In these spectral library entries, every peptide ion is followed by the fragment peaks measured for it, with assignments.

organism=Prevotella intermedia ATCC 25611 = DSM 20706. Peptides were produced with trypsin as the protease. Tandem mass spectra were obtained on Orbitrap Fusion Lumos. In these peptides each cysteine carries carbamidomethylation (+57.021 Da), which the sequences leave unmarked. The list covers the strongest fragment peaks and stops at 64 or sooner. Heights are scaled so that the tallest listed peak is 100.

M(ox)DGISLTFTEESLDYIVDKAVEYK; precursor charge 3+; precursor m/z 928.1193
[110.071,17%]
[114.598,6%]
[116.974,7%]
[120.080,48%] imm(F)
[127.086,12%]
[129.102,49%] y1-H2O
[132.232,7%]
[136.075,54%] imm(Y)
[142.678,7%]
[147.113,31%] y1
[153.066,9%]
[161.920,9%]
[171.112,11%] int. GI
[173.128,25%] int. IS-CO
[175.118,18%]
[178.245,29%]
[193.307,8%]
[195.116,12%]
[199.071,18%] b2-CH4SO
[201.123,18%] int. IS
[217.064,16%]
[221.128,12%] int. TF-CO
[240.098,17%]
[249.123,19%] int. TF
[249.160,13%]
[257.125,14%]
[263.070,100%] b2
[267.487,11%]
[280.487,10%]
[302.170,10%] int. SLT
[310.176,40%] y2
[320.091,63%] b3
[368.157,19%]
[387.170,16%]
[405.181,47%]
[502.197,15%] b5-H2O
[580.008,11%]
[609.324,17%] y5
[643.728,13%]
[689.081,12%]
[737.425,17%] y6
[852.444,35%] y7
[951.515,35%] y8
[1064.600,15%] y9
[1065.598,16%] y9 13C
[1075.537,30%] y18++
[1175.593,28%] y20++
[1227.654,17%] y10
[1342.687,25%] y11
[1344.692,22%]
[1532.056,13%]
[1542.803,13%] y13
[1543.814,21%] y13 13C
[1813.833,12%] b16-H2O
[1901.936,14%] y16
Probability: 99%

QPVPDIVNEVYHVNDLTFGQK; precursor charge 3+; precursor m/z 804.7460
[110.071,91%] imm(H)
[120.080,78%] imm(F)
[129.102,95%] y1-H2O
[130.086,30%] y1-NH3
[136.076,100%] imm(Y)
[147.113,63%] y1
[159.091,26%]
[162.092,22%]
[169.133,21%] int. PV-CO
[171.113,19%]
[175.119,47%]
[181.098,21%]
[183.149,29%]
[187.144,25%] int. LT-CO
[197.128,19%] int. PV
[201.124,42%]
[208.108,30%] b2-H2O
[209.092,34%] b2-NH3
[213.087,62%] int. PD
[215.140,19%] int. LT
[221.128,23%]
[226.119,31%] b2
[258.145,29%] y2-NH3
[275.176,46%]
[303.171,23%]
[308.160,27%] b3-NH3
[325.187,20%] b3
[326.172,48%] int. PDI
[332.193,48%] y3
[368.351,21%]
[397.243,21%]
[402.127,21%]
[499.783,22%]
[693.395,42%] y6
[695.868,19%]
[697.018,23%]
[703.875,19%]
[731.136,20%]
[737.389,24%]
[772.374,19%]
[776.381,24%]
[793.409,26%]
[798.741,28%] precursor-H2O+++
[799.078,47%] precursor-H2O+++ 13C
[808.425,26%] y7
[832.411,24%] y14++
[832.911,34%] y14++ 13C
[851.419,25%] b15-H2O++
[882.447,35%]
[922.463,27%] y8
[938.484,38%] y16++
[974.492,36%] b9-H2O
[996.492,25%]
[998.552,24%]
[1021.532,47%] y9
[1045.025,56%]
[1073.549,25%]
[1158.585,24%] y10
[1159.590,25%] y10 13C
[1236.632,53%] b11-H2O
[1252.634,28%]
[1321.653,39%] y11
[1322.654,45%] y11 13C
[1723.194,22%]
Probability: 99%